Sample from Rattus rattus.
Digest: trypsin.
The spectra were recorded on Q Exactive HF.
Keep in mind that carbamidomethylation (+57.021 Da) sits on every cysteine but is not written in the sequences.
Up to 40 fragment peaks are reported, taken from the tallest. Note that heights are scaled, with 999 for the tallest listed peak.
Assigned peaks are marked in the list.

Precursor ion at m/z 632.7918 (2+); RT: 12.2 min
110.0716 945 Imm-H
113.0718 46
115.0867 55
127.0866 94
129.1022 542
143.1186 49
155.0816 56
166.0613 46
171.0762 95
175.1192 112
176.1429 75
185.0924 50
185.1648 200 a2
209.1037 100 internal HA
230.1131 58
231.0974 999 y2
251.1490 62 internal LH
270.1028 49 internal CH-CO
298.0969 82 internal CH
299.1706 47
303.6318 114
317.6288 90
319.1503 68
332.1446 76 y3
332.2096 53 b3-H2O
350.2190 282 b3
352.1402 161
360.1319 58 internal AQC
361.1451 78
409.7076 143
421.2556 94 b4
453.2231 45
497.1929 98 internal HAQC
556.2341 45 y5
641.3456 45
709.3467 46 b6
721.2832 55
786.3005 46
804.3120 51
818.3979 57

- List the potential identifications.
  VLHAQCHSTPD 98%

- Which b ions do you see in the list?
  b3, b4 and b6.

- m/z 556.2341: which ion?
  m/z 556.2341 is assigned as y5, that is, the last 5 residues (HSTPD), charge 1+.